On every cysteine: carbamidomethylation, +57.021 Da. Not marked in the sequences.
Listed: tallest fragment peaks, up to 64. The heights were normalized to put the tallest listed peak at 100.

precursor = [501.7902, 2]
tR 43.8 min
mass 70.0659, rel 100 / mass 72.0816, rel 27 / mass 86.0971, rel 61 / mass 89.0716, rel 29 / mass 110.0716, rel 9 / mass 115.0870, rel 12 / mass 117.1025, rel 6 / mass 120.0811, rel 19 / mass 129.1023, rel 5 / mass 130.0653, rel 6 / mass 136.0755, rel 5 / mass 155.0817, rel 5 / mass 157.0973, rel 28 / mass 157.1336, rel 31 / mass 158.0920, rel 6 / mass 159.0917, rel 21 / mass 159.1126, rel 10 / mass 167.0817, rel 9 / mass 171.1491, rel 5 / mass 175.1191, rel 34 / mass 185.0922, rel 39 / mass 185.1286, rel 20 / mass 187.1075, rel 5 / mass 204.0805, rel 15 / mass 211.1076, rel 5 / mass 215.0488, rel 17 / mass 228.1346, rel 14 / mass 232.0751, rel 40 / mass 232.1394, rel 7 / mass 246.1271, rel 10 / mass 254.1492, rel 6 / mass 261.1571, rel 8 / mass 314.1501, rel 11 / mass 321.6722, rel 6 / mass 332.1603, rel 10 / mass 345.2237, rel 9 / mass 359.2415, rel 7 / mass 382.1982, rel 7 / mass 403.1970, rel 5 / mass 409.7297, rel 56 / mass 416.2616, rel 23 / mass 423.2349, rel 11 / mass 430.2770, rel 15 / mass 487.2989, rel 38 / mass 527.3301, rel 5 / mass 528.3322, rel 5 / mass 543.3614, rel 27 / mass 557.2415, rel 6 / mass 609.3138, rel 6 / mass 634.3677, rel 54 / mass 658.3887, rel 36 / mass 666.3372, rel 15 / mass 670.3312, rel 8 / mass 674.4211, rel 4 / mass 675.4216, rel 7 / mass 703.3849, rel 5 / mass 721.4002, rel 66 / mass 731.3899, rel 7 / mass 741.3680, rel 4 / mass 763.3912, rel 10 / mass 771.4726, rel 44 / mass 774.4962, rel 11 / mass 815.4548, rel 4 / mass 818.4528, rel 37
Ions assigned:
  70.0659 imm P
  86.0971 imm L/I
  120.0811 imm F
  157.0973 PS-CO internal
  157.1336 a2+
  158.0920 y1-NH3+
  167.0817 PS-H2O internal
  175.1191 y1+
  185.0922 PS internal
  185.1286 b2+
  232.1394 y2+
  314.1501 PSF-H2O internal
  332.1603 PSF internal
  345.2237 y3+
  403.1970 APSF internal
  409.7297 y8++
  416.2616 y4+
  487.2989 y5+
  634.3677 y6+
  703.3849 y7-H2O+
  721.4002 y7+
  818.4528 y8+
Best match: LAPSFAALGR
Certainty: 0.99
Mods: none | Calculated mass: 1001.5658 Da | Mass error: +0.0 ppm | Matched intensity: 57% | Source protein: Beta-ketoadipyl CoA thiolase with thiolase-like domain, phenylacetic acid metabolism (FRAAL3092, Q0RL69) | Position in protein: 221-230 | Measured neutral mass: 1001.566 Da
Probably co-isolated: AGGAHYLAPGWFTR (3+), giving y3+ 423.2349, y4+ 609.3138, y5+ 666.3372, b7+ 670.3312, b8+ 741.3680, y6+ 763.3912

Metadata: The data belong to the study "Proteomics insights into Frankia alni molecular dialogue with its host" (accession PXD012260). Sample from Frankia alni ACN14a. Sample details: strain: ACN14a. Digestion of the proteins employed trypsin. Data acquired on Q Exactive.